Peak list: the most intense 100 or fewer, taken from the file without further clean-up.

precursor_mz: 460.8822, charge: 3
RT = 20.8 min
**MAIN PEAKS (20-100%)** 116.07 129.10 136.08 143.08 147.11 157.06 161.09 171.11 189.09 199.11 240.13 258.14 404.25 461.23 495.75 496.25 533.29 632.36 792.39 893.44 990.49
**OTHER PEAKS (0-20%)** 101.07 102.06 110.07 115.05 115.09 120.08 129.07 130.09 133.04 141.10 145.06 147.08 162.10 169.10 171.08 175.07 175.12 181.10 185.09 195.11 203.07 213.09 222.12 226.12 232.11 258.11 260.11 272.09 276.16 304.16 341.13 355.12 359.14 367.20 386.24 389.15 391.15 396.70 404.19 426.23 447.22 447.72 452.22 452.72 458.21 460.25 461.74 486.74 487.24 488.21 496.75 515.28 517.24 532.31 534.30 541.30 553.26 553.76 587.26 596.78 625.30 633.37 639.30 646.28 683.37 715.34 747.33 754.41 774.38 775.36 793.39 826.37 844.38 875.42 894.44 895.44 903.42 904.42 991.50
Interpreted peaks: 147.11 y1 +K, 276.16 y2 +E, 404.25 y3 +K, 533.29 y4 +E, 632.36 y5 +V, 792.39 y6 +C(+57.02), 396.70 y6++, 893.44 y7 +T, 447.22 y7++, 990.49 y8 +P, 495.75 y8++, 553.26 y9++ +D, 596.78 y10++ +S, 189.09 b2 +TS, 391.15 b4 +SD, 129.10 y1-H2O, 130.09 y1-NH3, 258.14 y2-H2O, 386.24 y3-H2O, 515.28 y4-H2O, 774.38 y6-H2O, 775.36 y6-NH3, 875.42 y7-H2O, 486.74 y8-H2O++, 171.08 b2-H2O, 258.11 b3-H2O, 161.09 a2, 147.08 internal SS-CO, 157.06 internal SS-H2O, 171.11 internal PT-CO, 175.07 internal SS, 181.10 internal PT-H2O, 185.09 internal DP-CO, 199.11 internal PT, 203.07 internal SD, 213.09 internal DP, 232.11 internal C(+57.02)V-CO, 260.11 internal C(+57.02)V, 341.13 internal PTC(+57.02)-H2O, 359.14 internal PTC(+57.02), 389.15 internal C(+57.02)VE, 458.21 internal PTC(+57.02)V, 517.24 internal C(+57.02)VEK, 715.34 internal PTC(+57.02)VEK, 102.06 imm(E), 133.04 imm(C(cam)), 162.10 a2 isotope, 447.72 y7++ isotope, 487.24 y8-H2O++ isotope, 496.25 y8++ isotope, 496.75 y8++ 2nd isotope, 534.30 y4 isotope, 553.76 y9++ isotope, 633.37 y5 isotope, 793.39 y6 isotope, 894.44 y7 isotope, 991.50 y8 isotope
Potential peptides:
1. TSSDPTC(+57.02)VEKEK, probability 0.99
Molecular formula: C55H93N15O24S | Monoisotopic mass: 1379.6239 Da | Precursor mass error: +0.7 ppm | Intensity explained: 70% | Cleavages seen: 10 of 11 | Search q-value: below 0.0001 | Protein match: Exportin-1 (XPO1, O14980) | Protein positions: 113-124

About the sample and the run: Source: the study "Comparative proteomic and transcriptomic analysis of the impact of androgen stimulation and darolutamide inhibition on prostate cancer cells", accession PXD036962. The sample was prepared from Homo sapiens. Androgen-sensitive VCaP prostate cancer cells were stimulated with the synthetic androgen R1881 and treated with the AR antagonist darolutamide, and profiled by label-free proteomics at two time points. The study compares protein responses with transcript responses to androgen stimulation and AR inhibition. Sample conditions: strain: VCaP; material: prostate cancer cell line. Protease: trypsin. The peptide ions were fragmented by HCD; the mass spectrometer was Q Exactive Plus.